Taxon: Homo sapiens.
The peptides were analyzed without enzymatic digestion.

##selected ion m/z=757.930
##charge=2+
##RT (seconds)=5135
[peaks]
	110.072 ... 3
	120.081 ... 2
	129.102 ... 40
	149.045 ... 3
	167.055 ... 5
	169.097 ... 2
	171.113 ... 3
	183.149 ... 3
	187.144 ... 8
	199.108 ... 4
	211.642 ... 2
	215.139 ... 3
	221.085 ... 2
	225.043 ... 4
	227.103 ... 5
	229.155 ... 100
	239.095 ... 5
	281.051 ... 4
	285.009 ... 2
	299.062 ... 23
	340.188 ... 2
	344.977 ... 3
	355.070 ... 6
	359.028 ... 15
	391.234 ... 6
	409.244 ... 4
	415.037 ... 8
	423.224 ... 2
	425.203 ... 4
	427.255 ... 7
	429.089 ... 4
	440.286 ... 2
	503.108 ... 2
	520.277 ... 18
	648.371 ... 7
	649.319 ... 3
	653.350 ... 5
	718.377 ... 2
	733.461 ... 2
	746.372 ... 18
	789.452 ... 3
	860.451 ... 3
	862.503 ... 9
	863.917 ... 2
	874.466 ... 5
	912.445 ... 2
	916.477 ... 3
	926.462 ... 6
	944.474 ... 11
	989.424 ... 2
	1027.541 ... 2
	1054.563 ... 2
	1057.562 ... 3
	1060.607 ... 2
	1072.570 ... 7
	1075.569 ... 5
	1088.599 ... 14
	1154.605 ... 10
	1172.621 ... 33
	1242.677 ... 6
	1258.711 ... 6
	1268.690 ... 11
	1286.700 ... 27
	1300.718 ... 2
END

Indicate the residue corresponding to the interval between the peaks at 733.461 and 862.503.
The residue mass of glutamate (E) is 129.043, which matches the gap of 129.042.

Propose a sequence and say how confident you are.
TIKPPPVEPEPTPI
Probability: 0.99

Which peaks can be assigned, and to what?
171.11 is int PT-CO, 187.14 is a2, 199.11 is int PT, 215.14 is b2, 227.10 is int EP, 229.16 is y2, 391.23 is int PPPV, 409.24 is y4-H2O, 423.22 is int PPVE, 425.20 is int PEPT, 427.26 is y4, 440.29 is b4, 520.28 is int PPPVE, 649.32 is int PPVEPE, 653.35 is y6, 733.46 is b7, 862.50 is b8, 1057.56 is y10-H2O, 1060.61 is a10, 1075.57 is y10, 1088.60 is b10, 1154.61 is y11-H2O, 1172.62 is y11, 1258.71 is a12, 1268.69 is b12-H2O, 1286.70 is b12, 1300.72 is y12

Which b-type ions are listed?
b2, b4, b7, b8, b10 and b12.

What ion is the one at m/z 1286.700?
That peak, m/z 1286.700, is b12: the first 12 residues (TIKPPPVEPEPT), charge 1+.

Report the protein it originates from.
Titin (TTN, Q8WZ42), residues 11958 to 11971.